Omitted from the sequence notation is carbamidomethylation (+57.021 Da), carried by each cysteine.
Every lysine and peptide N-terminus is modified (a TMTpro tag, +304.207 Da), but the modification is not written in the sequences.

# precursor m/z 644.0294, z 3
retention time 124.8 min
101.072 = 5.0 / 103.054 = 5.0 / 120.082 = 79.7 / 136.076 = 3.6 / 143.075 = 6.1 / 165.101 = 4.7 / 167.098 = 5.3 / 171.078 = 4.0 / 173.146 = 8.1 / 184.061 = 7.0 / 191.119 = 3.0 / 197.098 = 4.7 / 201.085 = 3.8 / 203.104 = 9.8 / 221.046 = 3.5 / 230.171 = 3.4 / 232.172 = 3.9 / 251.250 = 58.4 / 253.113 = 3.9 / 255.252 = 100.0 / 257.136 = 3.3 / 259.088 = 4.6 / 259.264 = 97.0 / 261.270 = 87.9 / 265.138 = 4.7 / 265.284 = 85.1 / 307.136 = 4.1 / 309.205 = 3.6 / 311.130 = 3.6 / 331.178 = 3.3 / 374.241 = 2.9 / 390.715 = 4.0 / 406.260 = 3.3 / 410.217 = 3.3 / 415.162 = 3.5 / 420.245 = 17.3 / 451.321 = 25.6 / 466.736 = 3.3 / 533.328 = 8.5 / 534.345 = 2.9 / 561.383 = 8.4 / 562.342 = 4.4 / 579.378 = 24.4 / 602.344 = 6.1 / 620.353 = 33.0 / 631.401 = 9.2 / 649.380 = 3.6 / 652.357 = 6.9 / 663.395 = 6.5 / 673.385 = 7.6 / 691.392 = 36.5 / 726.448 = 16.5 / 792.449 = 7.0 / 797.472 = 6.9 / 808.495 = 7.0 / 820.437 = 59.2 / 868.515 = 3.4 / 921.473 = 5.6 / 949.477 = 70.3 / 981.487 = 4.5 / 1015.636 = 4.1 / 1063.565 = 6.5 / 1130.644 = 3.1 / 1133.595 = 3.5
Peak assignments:
101.07  Q immonium
120.08  F immonium
420.25  b1
451.32  y1
533.33  b2
562.34  y2-NH3
579.38  y2
602.34  b3-H2O
620.35  b3
663.40  a4
673.39  b4-H2O
691.39  b4
726.45  y3
797.47  y4
820.44  b5
868.52  y5
949.48  b6
1133.60  b8
Call: DLSAEELAAFQK
ID confidence: 99%
Molecular formula: C74[13C]14H142N16[15N]4O27
Calculated monoisotopic mass: 1929.0704 Da
Share of listed intensity explained: 40%
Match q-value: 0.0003
Source protein: Large ribosomal subunit protein uL11m (Mrpl11, G3I2H2)
Protein positions: 158-169
Protein's organism: Cricetulus griseus

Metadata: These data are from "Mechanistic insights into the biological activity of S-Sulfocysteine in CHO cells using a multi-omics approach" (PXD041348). The sample originates from Cricetulus griseus. Sample details: run type: fraction series; strain: CHO-K1 GS; material: cells; extract: tryptic peptides, high pH reversed-phase fraction; fraction: fraction 2. The digest was prepared with trypsin. Data were collected on timsTOF Pro.